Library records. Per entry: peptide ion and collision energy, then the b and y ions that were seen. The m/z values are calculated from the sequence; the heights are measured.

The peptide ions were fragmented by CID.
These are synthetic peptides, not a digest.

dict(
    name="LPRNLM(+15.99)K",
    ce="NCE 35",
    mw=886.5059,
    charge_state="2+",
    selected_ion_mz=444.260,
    data=[(147.113, 25, "y1"), (211.144, 4, "b2"), (241.148, 2, "b4++"), (261.141, 4, "y4++"), (294.148, 16, "y2"), (297.690, 15, "b5++"), (339.192, 45, "y5++"), (367.245, 19, "b3"), (371.207, 26, "b6++"), (387.718, 100, "y6++"), (407.232, 9, "y3"), (481.288, 10, "b4"), (521.275, 11, "y4"), (594.372, 40, "b5"), (677.376, 38, "y5"), (741.408, 91, "b6"), (774.429, 12, "y6")]
)

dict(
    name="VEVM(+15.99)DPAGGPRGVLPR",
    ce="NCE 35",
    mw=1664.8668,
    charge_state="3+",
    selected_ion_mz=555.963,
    data=[(175.119, 1, "y1"), (193.132, 1, "y3++"), (229.118, 16, "b2"), (272.172, 1, "y2"), (328.187, 4, "b3"), (349.227, 1, "y6++"), (385.256, 1, "y3"), (397.753, 1, "y7++"), (426.264, 2, "y8++"), (454.775, 2, "y9++"), (475.222, 4, "b4"), (484.324, 1, "y4"), (490.293, 1, "y10++"), (538.820, 42, "y11++"), (563.271, 1, "b11++"), (590.249, 5, "b5"), (596.333, 33, "y12++"), (641.316, 1, "b13++"), (669.851, 55, "y13++"), (687.302, 5, "b6"), (719.385, 100, "y14++"), (758.339, 1, "b7"), (783.906, 7, "y15++"), (794.500, 1, "y7"), (815.360, 1, "b8"), (851.521, 1, "y8"), (908.542, 1, "y9")]
)

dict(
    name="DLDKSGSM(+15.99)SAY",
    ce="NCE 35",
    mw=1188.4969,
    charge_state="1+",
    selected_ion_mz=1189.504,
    data=[(344.145, 2, "b3"), (472.240, 12, "b4"), (487.186, 1, "y4"), (559.272, 22, "b5"), (574.218, 1, "y5"), (616.294, 12, "b6"), (631.239, 2, "y6"), (703.326, 23, "b7"), (718.271, 24, "y7"), (846.366, 82, "y8"), (850.361, 19, "b8"), (937.393, 23, "b9"), (961.393, 37, "y9"), (1008.430, 100, "b10"), (1074.477, 76, "y10")]
)

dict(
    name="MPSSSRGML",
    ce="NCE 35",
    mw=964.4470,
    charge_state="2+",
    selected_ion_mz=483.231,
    data=[(229.101, 7, "b2"), (263.142, 1, "y2"), (316.133, 4, "b3"), (320.164, 1, "y3"), (323.652, 1, "b6++"), (352.163, 4, "b7++"), (369.184, 5, "y7++"), (403.165, 4, "b4"), (417.683, 100, "b8++"), (417.711, 100, "y8++"), (476.265, 2, "y4"), (490.197, 1, "b5"), (563.297, 5, "y5"), (646.298, 3, "b6"), (650.329, 7, "y6"), (703.319, 1, "b7"), (737.361, 25, "y7"), (834.360, 30, "b8"), (834.414, 30, "y8")]
)

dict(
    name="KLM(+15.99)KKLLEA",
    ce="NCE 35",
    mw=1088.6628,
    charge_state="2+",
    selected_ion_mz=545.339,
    data=[(219.098, 3, "y2"), (242.186, 2, "b2"), (259.162, 1, "b4++"), (287.184, 1, "y5++"), (323.209, 1, "b5++"), (332.182, 3, "y3"), (351.231, 1, "y6++"), (379.751, 2, "b6++"), (389.222, 2, "b3"), (424.749, 5, "y7++"), (436.294, 20, "b7++"), (445.266, 3, "y4"), (481.291, 24, "y8++"), (500.815, 100, "b8++"), (517.317, 7, "b4"), (573.361, 7, "y5"), (645.412, 6, "b5"), (701.456, 7, "y6"), (758.496, 6, "b6"), (848.491, 8, "y7"), (871.580, 15, "b7"), (961.575, 10, "y8")]
)

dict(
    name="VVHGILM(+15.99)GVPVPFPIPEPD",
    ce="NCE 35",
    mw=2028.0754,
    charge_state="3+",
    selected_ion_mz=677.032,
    data=[(197.116, 1, "b4++"), (199.144, 1, "b2"), (231.098, 26, "y2"), (310.200, 1, "b6++"), (336.203, 1, "b3"), (360.140, 6, "y3"), (383.718, 1, "b7++"), (393.224, 1, "b4"), (412.228, 4, "b8++"), (457.193, 29, "y4"), (461.763, 37, "b9++"), (506.309, 3, "b5"), (510.289, 9, "b10++"), (559.823, 10, "b11++"), (570.277, 5, "y5"), (608.350, 9, "b12++"), (619.393, 12, "b6"), (766.428, 6, "b7"), (786.952, 68, "b15++"), (814.398, 8, "y7"), (823.449, 11, "b8"), (835.479, 9, "b16++"), (900.000, 100, "b17++"), (911.451, 22, "y8"), (915.977, 4, "y17++"), (922.518, 27, "b9"), (948.526, 14, "b18++"), (1010.519, 1, "y9"), (1019.571, 1, "b10"), (1107.572, 23, "y10"), (1118.639, 6, "b11"), (1206.641, 1, "y11"), (1215.692, 1, "b12"), (1362.760, 1, "b13"), (1410.697, 1, "y13"), (1572.897, 1, "b15")]
)

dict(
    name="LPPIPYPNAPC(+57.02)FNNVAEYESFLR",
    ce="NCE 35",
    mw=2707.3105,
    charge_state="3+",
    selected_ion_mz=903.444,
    data=[(288.203, 2, "y2"), (308.197, 3, "b3"), (326.177, 2, "y5++"), (421.281, 16, "b4"), (435.271, 4, "y3"), (472.230, 3, "y7++"), (518.334, 3, "b5"), (522.303, 10, "y4"), (557.282, 4, "y9++"), (614.304, 4, "y10++"), (651.346, 17, "y5"), (671.325, 3, "y11++"), (681.397, 27, "b6"), (778.450, 6, "b7"), (814.409, 25, "y6"), (824.875, 8, "y13++"), (873.401, 47, "y14++"), (892.493, 15, "b8"), (943.452, 16, "y7"), (963.530, 25, "b9"), (1014.468, 100, "y17++"), (1014.489, 100, "y8"), (1060.583, 3, "b10"), (1113.557, 8, "y9"), (1144.526, 32, "y19++"), (1201.068, 3, "y20++"), (1220.613, 6, "b11"), (1227.600, 5, "y10"), (1249.594, 6, "y21++"), (1298.120, 2, "y22++"), (1341.643, 3, "y11"), (1367.682, 2, "b12"), (1481.725, 2, "b13"), (1488.712, 2, "y12"), (1595.767, 2, "b14"), (1648.742, 1, "y13"), (1694.836, 2, "b15"), (1765.873, 1, "b16"), (1816.832, 1, "y15"), (1894.916, 1, "b17")]
)

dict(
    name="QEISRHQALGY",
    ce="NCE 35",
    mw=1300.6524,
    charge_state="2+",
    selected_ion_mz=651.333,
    data=[(182.081, 1, "y1"), (239.103, 9, "y2"), (258.108, 5, "b2"), (352.187, 9, "y3"), (371.193, 4, "b3"), (376.196, 5, "b6++"), (422.725, 2, "y7++"), (423.224, 8, "y4"), (440.225, 15, "b7++"), (458.225, 5, "b4"), (475.744, 66, "b8++"), (532.286, 100, "b9++"), (551.282, 26, "y5"), (560.797, 46, "b10++"), (587.304, 5, "y10++"), (614.326, 8, "b5"), (688.341, 9, "y6"), (751.385, 18, "b6"), (844.442, 5, "y7"), (879.443, 18, "b7"), (931.474, 17, "y8"), (950.480, 12, "b8"), (1044.558, 15, "y9"), (1063.564, 1, "b9"), (1120.586, 1, "b10"), (1173.601, 1, "y10")]
)

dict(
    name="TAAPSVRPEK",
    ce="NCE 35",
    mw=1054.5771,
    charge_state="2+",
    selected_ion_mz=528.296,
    data=[(173.092, 10, "b2"), (244.129, 10, "b3"), (276.155, 1, "y2"), (341.182, 1, "b4"), (358.208, 2, "y6++"), (373.208, 4, "y3"), (406.735, 100, "y7++"), (428.214, 1, "b5"), (442.253, 90, "y8++"), (455.243, 1, "b9++"), (477.772, 6, "y9++"), (628.378, 4, "y5"), (683.383, 4, "b7"), (715.410, 5, "y6"), (780.436, 1, "b8"), (812.462, 52, "y7"), (883.500, 8, "y8"), (909.479, 2, "b9"), (954.537, 1, "y9")]
)

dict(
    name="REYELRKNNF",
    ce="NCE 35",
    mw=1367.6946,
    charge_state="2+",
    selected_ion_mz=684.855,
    data=[(280.129, 1, "y2"), (286.151, 9, "b2"), (339.688, 2, "y5++"), (346.174, 1, "b5++"), (394.172, 5, "y3"), (396.230, 1, "y6++"), (424.225, 8, "b6++"), (449.214, 13, "b3"), (488.272, 26, "b7++"), (522.267, 25, "y4"), (542.283, 1, "y8++"), (545.294, 22, "b8++"), (578.257, 100, "b4"), (606.804, 10, "y9++"), (678.368, 3, "y5"), (691.341, 11, "b5"), (791.452, 90, "y6"), (847.442, 18, "b6"), (920.495, 7, "y7"), (975.537, 1, "b7"), (1083.558, 25, "y8"), (1212.601, 16, "y9")]
)

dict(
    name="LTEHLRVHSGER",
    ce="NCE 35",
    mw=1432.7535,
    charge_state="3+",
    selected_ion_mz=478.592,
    data=[(175.119, 7, "y1"), (181.095, 1, "y3++"), (215.139, 6, "b2"), (241.124, 1, "b4++"), (293.141, 3, "y5++"), (304.162, 1, "y2"), (342.675, 1, "y6++"), (344.182, 1, "b3"), (361.183, 3, "y3"), (375.716, 7, "b6++"), (420.725, 11, "y7++"), (425.251, 4, "b7++"), (448.215, 17, "y4"), (477.267, 1, "y8++"), (481.241, 1, "b4"), (493.780, 8, "b8++"), (537.296, 5, "b9++"), (545.797, 63, "y9++"), (565.807, 1, "b10++"), (585.274, 6, "y5"), (594.325, 7, "b5"), (610.318, 100, "y10++"), (630.328, 14, "b11++"), (660.842, 58, "y11++"), (684.342, 5, "y6"), (750.426, 1, "b6"), (840.443, 1, "y7"), (849.494, 2, "b7"), (986.553, 1, "b8")]
)

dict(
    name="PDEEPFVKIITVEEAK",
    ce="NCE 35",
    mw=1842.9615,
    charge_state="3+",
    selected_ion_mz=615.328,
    data=[(213.087, 11, "b2"), (218.150, 13, "y2"), (238.621, 1, "y4++"), (288.155, 1, "y5++"), (342.130, 10, "b3"), (347.193, 4, "y3"), (395.221, 1, "y7++"), (451.763, 2, "y8++"), (471.172, 36, "b4"), (476.235, 7, "y4"), (515.811, 29, "y9++"), (528.274, 30, "b9++"), (565.345, 5, "y10++"), (568.225, 6, "b5"), (575.304, 13, "y5"), (635.340, 1, "b11++"), (638.879, 5, "y11++"), (676.351, 61, "y6"), (684.874, 4, "b12++"), (687.406, 95, "y12++"), (715.293, 14, "b6"), (749.395, 5, "b13++"), (751.927, 17, "y13++"), (789.435, 66, "y7"), (814.362, 73, "b7"), (816.448, 92, "y14++"), (849.435, 4, "b15++"), (873.962, 100, "y15++"), (902.519, 43, "y8"), (942.457, 18, "b8"), (1030.614, 9, "y9"), (1055.541, 5, "b9"), (1129.683, 2, "y10"), (1168.625, 2, "b10"), (1269.672, 1, "b11"), (1276.751, 1, "y11"), (1368.741, 1, "b12"), (1373.804, 1, "y12")]
)

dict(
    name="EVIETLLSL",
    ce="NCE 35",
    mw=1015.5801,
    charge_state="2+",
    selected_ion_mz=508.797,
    data=[(219.134, 82, "y2"), (229.118, 5, "b2"), (332.218, 44, "y3"), (342.202, 3, "b3"), (445.302, 18, "y4"), (471.245, 24, "b4"), (546.350, 22, "y5"), (572.293, 13, "b5"), (675.392, 29, "y6"), (685.377, 43, "b6"), (788.476, 22, "y7"), (798.461, 100, "b7"), (885.493, 36, "b8"), (887.545, 9, "y8")]
)

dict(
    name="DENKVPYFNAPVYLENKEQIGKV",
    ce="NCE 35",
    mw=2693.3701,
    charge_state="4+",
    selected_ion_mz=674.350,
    data=[(244.111, 1, "b4++"), (245.077, 3, "b2"), (246.181, 1, "y2"), (267.832, 1, "y7+++"), (293.645, 1, "b5++"), (303.203, 1, "y3"), (305.847, 1, "y8+++"), (337.198, 1, "y6++"), (342.172, 3, "b6++"), (359.120, 1, "b3"), (401.245, 1, "y7++"), (416.287, 1, "y4"), (423.703, 2, "b7++"), (440.910, 1, "y11+++"), (458.267, 1, "y8++"), (473.933, 1, "y12+++"), (487.215, 5, "b4"), (497.237, 7, "b8++"), (506.284, 25, "y13+++"), (529.963, 4, "y14+++"), (544.345, 1, "y5"), (554.259, 5, "b9++"), (567.977, 5, "y15+++"), (579.330, 2, "y10++"), (586.283, 13, "b5"), (589.777, 25, "b10++"), (638.304, 1, "b11++"), (660.862, 5, "y11++"), (683.336, 1, "b6"), (687.838, 1, "b12++"), (710.396, 4, "y12++"), (717.685, 1, "b18+++"), (736.728, 8, "y19+++"), (758.922, 100, "y13++"), (760.371, 18, "b19+++"), (769.370, 1, "b13++"), (794.441, 20, "y14++"), (798.065, 1, "b20+++"), (801.483, 1, "y7"), (817.441, 38, "y21+++"), (825.912, 1, "b14++"), (846.399, 10, "b7"), (851.462, 49, "y15++"), (859.771, 1, "b22+++"), (860.455, 1, "y22+++"), (890.433, 1, "b15++"), (915.526, 1, "y8"), (924.996, 25, "y16++"), (947.455, 1, "b16++"), (993.468, 3, "b8"), (1006.528, 4, "y17++"), (1044.568, 1, "y9"), (1055.054, 6, "y18++"), (1104.589, 1, "y19++"), (1107.510, 1, "b9"), (1140.053, 1, "b19++"), (1157.652, 1, "y10"), (1178.548, 3, "b10"), (1196.595, 1, "b20++"), (1225.105, 1, "b21++"), (1225.658, 1, "y21++"), (1275.600, 1, "b11"), (1320.716, 1, "y11"), (1374.669, 1, "b12"), (1419.784, 1, "y12"), (1587.874, 1, "y14"), (1650.816, 1, "b14")]
)